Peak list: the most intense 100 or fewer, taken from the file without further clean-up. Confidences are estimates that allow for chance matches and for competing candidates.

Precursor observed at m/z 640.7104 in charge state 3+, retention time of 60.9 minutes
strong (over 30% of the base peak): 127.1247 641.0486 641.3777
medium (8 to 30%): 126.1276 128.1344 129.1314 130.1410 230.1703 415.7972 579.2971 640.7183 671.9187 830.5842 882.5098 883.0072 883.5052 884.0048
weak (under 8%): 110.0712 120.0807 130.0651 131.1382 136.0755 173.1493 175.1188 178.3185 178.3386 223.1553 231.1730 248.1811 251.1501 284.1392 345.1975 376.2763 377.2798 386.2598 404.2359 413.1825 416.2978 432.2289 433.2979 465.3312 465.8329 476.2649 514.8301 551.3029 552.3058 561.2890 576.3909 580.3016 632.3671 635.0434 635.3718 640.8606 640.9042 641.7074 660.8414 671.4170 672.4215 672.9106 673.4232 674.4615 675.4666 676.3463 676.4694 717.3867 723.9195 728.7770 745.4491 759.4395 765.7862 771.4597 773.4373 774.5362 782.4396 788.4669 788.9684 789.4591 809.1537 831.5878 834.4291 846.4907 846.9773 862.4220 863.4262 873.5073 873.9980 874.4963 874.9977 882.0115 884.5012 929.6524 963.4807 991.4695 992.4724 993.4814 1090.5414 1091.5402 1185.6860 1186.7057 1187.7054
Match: (tmt)-DSFPWEVPK(tmt)K(tmt) (high)
Formula: C83[13C]12H145N16[15N]3O22
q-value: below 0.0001
Protein: S-adenosylmethionine synthase isoform type-2 (MAT2A, P31153)
Protein positions: 383-392
Observed mass: 1919.109 Da
Order taken from the database: P8-K9
Peak labels:
imm F: 120.0807
tag reporter: 126.1276
tag reporter: 127.1247
tag reporter: 128.1344
tag reporter: 129.1314
tag reporter: 130.1410
tag reporter: 131.1382
tag ion: 230.1703
tag ion isotope: 231.1730
b1: 345.1975
y1: 376.2763
y1 isotope: 377.2798
a2: 404.2359
internal-PWE: 413.1825
y3++: 415.7972
y3++ isotope: 416.2978
b2: 432.2289
y4++: 465.3312
y4++ isotope: 465.8329
a3: 551.3029
a3 isotope: 552.3058
b3-H2O: 561.2890
b3: 579.2971
b3 isotope: 580.3016
y7++: 671.4170
y7++ isotope: 671.9187
y7++ 2nd isotope: 672.4215
b4: 676.3463
y9++: 788.4669
y3: 830.5842
y3 isotope: 831.5878
a5: 834.4291
b5: 862.4220
b5 isotope: 863.4262
y4: 929.6524
a6: 963.4807
b6: 991.4695
b6 isotope: 992.4724
b6 2nd isotope: 993.4814
b7: 1090.5414
b7 isotope: 1091.5402

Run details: The sample comes from Homo sapiens. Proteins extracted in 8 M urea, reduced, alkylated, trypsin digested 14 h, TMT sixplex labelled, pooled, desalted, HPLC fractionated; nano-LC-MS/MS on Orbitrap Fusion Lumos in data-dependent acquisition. Sample details: material: cultured cells. Proteins were subjected to digestion with trypsin. Mass spectrometer Orbitrap Fusion Lumos, fragmentation HCD.